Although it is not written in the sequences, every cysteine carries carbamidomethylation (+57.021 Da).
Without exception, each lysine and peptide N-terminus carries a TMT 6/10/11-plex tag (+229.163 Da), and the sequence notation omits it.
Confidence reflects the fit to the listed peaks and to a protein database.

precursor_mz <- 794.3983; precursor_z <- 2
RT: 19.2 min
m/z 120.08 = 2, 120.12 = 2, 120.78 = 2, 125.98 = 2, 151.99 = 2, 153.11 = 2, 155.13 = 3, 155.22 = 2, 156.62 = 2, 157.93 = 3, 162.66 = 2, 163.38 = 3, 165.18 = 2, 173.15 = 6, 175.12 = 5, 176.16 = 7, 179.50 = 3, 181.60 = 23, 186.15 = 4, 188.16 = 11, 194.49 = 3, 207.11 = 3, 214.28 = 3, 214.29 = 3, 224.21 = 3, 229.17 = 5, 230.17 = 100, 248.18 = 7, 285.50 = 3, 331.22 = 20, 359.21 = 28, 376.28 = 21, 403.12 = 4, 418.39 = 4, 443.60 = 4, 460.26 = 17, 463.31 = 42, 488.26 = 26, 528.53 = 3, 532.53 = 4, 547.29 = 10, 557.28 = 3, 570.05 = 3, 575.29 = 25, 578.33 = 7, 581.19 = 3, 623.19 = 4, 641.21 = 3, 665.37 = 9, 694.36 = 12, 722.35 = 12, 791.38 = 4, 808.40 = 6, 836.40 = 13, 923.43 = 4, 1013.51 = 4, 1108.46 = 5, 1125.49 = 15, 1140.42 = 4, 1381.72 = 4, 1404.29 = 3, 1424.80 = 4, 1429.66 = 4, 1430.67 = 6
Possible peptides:
1) EESFNSSDSK, probability 99%
Mods: only the fixed ones | Formula: C61[13C]8H108N14[15N]2O26 | Monoisotopic mass: 1586.7830 Da | Precursor mass error: -0.6 ppm | Share of listed intensity explained: 68% | Bond coverage: 9 of 9 | Neutral mass: 1586.782 Da | Residues whose order the peaks leave open: none
Marked peaks:
imm F 120.08
cleaved tag 230.17
a1 331.22
b1 359.21
y1 376.28
a2 460.26
y2 463.31
b2 488.26
a3 547.29
b3-H2O 557.28
b3 575.29
y3 578.33
y4 665.37
a4 694.36
b4 722.35
a5 808.40
b5 836.40
b6 923.43
y7 1013.51
b8-NH3 1108.46
b8 1125.49

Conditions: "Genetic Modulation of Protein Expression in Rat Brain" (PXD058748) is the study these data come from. Species sampled: Rattus norvegicus. enzyme=trypsin. Instrument = Orbitrap Fusion; fragmentation = HCD.